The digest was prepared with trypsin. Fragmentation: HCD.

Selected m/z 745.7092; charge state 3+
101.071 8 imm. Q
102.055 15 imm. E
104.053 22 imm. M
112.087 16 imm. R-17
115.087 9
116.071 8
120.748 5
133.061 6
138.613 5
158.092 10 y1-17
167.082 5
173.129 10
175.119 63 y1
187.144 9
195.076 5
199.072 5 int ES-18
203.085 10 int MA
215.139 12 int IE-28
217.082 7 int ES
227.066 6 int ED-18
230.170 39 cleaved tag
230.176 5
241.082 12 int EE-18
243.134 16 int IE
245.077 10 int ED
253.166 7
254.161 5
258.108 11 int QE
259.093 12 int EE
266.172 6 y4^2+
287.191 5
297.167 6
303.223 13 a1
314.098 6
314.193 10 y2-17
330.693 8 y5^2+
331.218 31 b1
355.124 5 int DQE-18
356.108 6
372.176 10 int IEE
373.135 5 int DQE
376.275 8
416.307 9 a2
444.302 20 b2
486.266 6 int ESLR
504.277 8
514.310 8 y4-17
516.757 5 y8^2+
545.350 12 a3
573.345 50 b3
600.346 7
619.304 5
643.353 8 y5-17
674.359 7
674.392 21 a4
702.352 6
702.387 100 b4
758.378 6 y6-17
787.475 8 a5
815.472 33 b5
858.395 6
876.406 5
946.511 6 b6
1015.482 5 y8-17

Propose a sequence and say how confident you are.
1. [+229.1629]-TIEEIMAADQEDESLRR, 99%

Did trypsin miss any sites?
1, C-terminal to R16.

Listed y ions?
y1, y4, y5 and y8.

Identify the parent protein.
Rho GDP-dissociation inhibitor 3 (RhoGDI, Q9VW59), residues 29 to 45.